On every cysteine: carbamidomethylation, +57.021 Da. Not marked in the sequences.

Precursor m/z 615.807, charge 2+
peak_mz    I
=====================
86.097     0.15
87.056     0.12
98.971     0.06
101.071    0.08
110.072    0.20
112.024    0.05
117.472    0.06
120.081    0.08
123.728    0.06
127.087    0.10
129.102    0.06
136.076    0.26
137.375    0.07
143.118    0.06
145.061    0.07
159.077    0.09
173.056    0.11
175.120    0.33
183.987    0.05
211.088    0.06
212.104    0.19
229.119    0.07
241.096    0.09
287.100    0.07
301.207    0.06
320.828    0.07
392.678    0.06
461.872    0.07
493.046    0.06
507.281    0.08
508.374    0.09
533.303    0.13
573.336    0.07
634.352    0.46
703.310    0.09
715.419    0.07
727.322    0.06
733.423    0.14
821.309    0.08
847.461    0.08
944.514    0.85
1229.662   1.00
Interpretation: DGNPNVTASVTR (99%)
Modifications: none | Molecular formula: C49H83N17O20 | Calculated monoisotopic mass: 1229.6000 Da | Explained intensity: 40% | Protein: Phosphoenolpyruvate carboxylase (ppc, Q9HXV3) | Location: 256-267 | Neutral mass: 1229.599 Da | Order taken from the database: D1-G2, A8-T11
Peak annotations: {"87.056": "immonium N", "145.061": "a2", "173.056": "b2", "175.120": "y1", "287.100": "b3", "533.303": "y5", "634.352": "y6", "715.419": "y7-H2O", "733.423": "y7", "847.461": "y8", "944.514": "y9"}

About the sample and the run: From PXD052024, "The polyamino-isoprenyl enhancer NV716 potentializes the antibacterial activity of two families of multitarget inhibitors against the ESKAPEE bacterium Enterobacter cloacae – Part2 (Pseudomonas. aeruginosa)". Sample: Pseudomonas aeruginosa BWHPSA046. Sample details: strain: PAO1; material: total cell lysate; extract: streptavidin enrichment of desthiobiotin-clicked proteins. The peptides result from digestion with trypsin. Instrument | Q Exactive Plus. The peak lists were processed by MaxQuant, which moves fragments of known charge to their 1+ m/z.